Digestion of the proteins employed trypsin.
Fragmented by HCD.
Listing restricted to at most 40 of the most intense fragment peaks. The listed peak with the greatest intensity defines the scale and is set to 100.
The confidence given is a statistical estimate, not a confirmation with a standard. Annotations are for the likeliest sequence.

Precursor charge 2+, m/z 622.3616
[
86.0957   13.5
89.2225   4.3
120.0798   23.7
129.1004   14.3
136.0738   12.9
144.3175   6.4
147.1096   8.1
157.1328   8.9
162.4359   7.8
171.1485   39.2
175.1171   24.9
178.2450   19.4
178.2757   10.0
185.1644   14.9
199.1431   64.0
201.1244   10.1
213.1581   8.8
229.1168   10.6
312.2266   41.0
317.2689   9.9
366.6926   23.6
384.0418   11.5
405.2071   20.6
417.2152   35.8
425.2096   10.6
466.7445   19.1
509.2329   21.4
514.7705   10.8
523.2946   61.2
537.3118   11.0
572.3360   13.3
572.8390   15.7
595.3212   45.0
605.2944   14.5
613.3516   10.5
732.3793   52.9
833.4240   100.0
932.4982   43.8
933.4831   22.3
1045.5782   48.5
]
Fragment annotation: [(175.1171, "y1"), (425.2096, "y3"), (595.3212, "y5"), (732.3793, "y6"), (366.6926, "y6^2"), (833.4240, "y7"), (417.2152, "y7^2"), (932.4982, "y8"), (466.7445, "y8^2"), (1045.5782, "y9"), (523.2946, "y9^2"), (199.1431, "b2"), (312.2266, "b3"), (514.7705, "y9-NH3^2"), (171.1485, "a2"), (613.3516, "parent-H2O^2"), (185.1644, "VL-CO internal"), (201.1244, "VT internal"), (213.1581, "VL internal"), (86.0957, "immonium L/I"), (136.0738, "immonium Y")]
Sequence: VVLVTHGIYSR, probability 0.99
Mods: none
Calculated monoisotopic mass: 1242.7085 Da
Intensity explained: 73%
Cleavages seen: 7 of 10
Termini: one end was not made by the enzyme
Residues the ladder does not order: G7-I8, Y9-S10